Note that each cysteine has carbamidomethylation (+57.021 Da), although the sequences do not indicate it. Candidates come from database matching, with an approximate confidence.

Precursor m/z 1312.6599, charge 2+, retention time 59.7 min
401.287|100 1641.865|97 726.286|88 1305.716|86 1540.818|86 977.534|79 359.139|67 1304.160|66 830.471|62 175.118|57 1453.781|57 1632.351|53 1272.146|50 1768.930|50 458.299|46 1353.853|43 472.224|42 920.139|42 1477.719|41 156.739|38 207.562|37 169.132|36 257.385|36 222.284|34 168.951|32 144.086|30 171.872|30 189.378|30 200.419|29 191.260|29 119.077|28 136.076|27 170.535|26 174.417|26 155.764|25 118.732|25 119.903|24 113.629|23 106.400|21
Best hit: QQQPNM(ox)IQTSFSQLFSNIDLIR, 0.90
Chemical formula: C114H182N32O37S
Monoisotopic mass: 2623.3064 Da
Precursor mass error: -0.5 ppm
Share of listed intensity explained: 35%
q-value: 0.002
Matched peaks: [(175.118, "y1"), (401.287, "y3"), (830.471, "y7"), (977.534, "y8"), (1305.716, "y11"), (1768.930, "y15"), (726.286, "b6-NH3"), (359.139, "internal PNM(ox)"), (472.224, "internal PNM(ox)I")]

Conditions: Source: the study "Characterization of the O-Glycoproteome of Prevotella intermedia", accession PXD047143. Material from Prevotella intermedia ATCC 25611 = DSM 20706 was analysed. Experimental condition: strain: ATCC 25611. Protease used: trypsin. Tandem mass spectra were obtained on Orbitrap Fusion Lumos.